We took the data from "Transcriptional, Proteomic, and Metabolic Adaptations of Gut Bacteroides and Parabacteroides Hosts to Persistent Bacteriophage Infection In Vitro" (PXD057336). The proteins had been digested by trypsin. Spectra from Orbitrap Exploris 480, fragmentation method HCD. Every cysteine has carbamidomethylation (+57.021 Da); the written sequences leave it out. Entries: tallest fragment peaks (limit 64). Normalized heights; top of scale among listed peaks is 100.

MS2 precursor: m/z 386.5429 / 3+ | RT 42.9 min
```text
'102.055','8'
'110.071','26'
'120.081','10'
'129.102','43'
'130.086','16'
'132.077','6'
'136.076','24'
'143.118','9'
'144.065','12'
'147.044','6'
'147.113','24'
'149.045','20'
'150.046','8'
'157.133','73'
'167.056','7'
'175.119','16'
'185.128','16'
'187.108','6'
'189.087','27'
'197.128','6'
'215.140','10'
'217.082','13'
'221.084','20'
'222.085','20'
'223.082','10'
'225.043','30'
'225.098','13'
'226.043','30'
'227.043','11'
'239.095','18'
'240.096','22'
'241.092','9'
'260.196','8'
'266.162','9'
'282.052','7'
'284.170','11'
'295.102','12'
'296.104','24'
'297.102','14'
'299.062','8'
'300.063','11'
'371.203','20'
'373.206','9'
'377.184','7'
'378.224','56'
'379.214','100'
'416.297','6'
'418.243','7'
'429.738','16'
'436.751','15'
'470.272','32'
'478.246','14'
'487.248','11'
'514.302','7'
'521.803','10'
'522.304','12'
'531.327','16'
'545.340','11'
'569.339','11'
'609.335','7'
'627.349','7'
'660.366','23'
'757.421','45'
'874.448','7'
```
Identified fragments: 175.119 y1, 416.297 y3, 545.340 y4, 660.366 y5, 757.421 y6, 379.214 y6^2+, 429.738 y7^2+, 487.248 y8^2+, 185.128 b2, 478.246 y8-H2O^2+, 157.133 a2, 102.055 imm. E
Suggested sequence: ALDTPDELKR (confident)
Mods: none | Calculated mass: 1156.6088 Da | Precursor mass error: -1.7 ppm | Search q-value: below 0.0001 | Order taken from the database: A1-L2, L8-K9